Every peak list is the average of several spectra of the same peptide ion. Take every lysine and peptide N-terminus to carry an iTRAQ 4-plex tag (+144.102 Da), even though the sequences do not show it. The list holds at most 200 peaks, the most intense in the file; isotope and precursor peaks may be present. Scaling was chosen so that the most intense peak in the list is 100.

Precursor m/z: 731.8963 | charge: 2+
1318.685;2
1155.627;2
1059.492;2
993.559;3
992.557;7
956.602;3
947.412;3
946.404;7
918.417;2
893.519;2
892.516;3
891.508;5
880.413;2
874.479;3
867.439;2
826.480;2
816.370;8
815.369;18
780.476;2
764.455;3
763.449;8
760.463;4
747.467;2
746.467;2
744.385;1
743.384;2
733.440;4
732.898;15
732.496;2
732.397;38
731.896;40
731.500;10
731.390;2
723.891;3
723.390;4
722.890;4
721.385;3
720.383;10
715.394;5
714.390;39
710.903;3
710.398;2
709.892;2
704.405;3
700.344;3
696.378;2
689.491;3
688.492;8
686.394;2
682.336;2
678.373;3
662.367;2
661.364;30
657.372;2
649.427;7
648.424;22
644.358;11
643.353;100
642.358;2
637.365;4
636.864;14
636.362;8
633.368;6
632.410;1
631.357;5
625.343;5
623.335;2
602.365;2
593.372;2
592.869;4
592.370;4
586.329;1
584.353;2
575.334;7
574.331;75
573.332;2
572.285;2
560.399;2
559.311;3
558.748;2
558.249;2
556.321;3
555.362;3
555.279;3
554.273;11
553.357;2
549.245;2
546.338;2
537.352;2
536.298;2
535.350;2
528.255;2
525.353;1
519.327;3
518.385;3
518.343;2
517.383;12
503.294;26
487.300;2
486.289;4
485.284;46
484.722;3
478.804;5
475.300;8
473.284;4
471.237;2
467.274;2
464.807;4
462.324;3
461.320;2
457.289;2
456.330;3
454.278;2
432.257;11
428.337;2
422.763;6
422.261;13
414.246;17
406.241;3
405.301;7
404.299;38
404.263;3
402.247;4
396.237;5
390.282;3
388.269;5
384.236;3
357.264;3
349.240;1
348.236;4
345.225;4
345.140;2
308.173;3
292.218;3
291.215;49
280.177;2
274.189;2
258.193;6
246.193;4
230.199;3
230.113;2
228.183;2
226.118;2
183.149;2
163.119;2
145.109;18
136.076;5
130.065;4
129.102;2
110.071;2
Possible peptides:
- YYTQDMIIK - 99%
PTMs: only the fixed ones; Chemical formula: C62[13C]6H107N13[15N]2O18S; Explained intensity: 35%; Residues the ladder does not order: none
Explained peaks:
m/z 291.215: y1
m/z 404.299: y2
m/z 517.383: y3
m/z 648.424: y4
m/z 763.449: y5
m/z 891.508: y6
m/z 992.557: y7
m/z 1155.627: y8
m/z 308.173: b1
m/z 471.237: b2
m/z 572.285: b3
m/z 700.344: b4
m/z 815.369: b5
m/z 946.404: b6
m/z 1059.492: b7
m/z 274.189: y1-17
m/z 874.479: y6-17
m/z 554.273: b3-18
m/z 682.336: b4-18
m/z 280.177: a1
m/z 918.417: a6
m/z 722.890: p-18^2
m/z 731.896: p^2
m/z 345.140: int TQD
m/z 136.076: immonium Y
m/z 145.109: cleaved tag
m/z 292.218: y1+i
m/z 405.301: y2+i
m/z 518.385: y3+i
m/z 555.279: b3-18+i
m/z 649.427: y4+i
m/z 723.390: p-18^2+i
m/z 723.891: p-18^2+2i
m/z 732.397: p^2+i
m/z 732.898: p^2+2i
m/z 764.455: y5+i
m/z 816.370: b5+i
m/z 892.516: y6+i
m/z 893.519: y6+2i
m/z 947.412: b6+i
m/z 993.559: y7+i

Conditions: This sample is of Plasmodium falciparum origin. The spectra were recorded with HCD fragmentation.